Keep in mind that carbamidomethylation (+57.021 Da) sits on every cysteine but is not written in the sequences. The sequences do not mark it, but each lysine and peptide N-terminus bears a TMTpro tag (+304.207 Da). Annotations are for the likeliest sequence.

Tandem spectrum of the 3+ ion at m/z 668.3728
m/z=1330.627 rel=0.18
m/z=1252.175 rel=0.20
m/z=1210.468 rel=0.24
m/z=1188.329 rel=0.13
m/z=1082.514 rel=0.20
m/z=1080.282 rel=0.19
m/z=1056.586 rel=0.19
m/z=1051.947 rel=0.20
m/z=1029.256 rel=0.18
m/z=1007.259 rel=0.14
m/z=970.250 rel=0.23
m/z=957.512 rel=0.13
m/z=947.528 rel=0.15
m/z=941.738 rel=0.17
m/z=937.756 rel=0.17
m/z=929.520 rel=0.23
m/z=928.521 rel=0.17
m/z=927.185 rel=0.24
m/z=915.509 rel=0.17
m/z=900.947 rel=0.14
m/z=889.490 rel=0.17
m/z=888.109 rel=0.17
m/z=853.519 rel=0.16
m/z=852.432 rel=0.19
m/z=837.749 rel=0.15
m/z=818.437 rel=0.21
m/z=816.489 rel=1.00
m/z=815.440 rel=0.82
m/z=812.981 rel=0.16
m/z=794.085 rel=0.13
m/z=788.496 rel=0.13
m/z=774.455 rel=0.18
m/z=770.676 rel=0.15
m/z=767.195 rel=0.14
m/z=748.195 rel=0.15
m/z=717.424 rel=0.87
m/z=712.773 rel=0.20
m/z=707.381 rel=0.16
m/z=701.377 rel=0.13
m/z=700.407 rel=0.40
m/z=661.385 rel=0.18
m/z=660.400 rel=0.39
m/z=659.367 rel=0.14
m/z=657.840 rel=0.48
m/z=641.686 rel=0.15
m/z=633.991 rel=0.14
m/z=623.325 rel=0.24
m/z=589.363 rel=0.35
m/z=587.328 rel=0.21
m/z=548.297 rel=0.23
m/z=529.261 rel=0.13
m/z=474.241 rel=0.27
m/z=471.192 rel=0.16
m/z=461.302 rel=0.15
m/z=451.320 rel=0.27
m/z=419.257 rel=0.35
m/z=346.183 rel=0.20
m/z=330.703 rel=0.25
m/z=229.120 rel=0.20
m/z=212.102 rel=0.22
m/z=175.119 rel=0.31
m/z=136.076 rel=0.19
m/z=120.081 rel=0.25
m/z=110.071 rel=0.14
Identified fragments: [(175.119, "y1"), (346.183, "y3"), (474.241, "y4"), (587.328, "y5"), (700.407, "y6"), (815.440, "y7"), (928.521, "y8"), (1056.586, "y9"), (419.257, "b1"), (589.363, "b3"), (660.400, "b4"), (717.424, "b5"), (816.489, "b6"), (947.528, "b7"), (929.520, "b7-H2O"), (788.496, "a6")]
Peptide call: NIGAGVMQIDIIQGNR (confident)
PTMs: only the fixed ones
Theoretical neutral mass: 2002.0954 Da
Mass error: +0.6 ppm
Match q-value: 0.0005
From protein: DmX-like protein 2 (DMXL2, Q8TDJ6)
Position in protein: 2992-3007
Protein's organism: Homo sapiens
Order not fixed by the main ion series: I2-G3, G14-N15

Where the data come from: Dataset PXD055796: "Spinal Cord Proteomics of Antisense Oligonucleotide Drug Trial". Sample origin: Homo sapiens. Sample conditions: run type: fraction series; material: spinal cord tissue; extract: high-pH reversed-phase peptide fraction; fraction: 06. Digestion protease: trypsin. Spectra from Orbitrap Astral, fragmentation method HCD.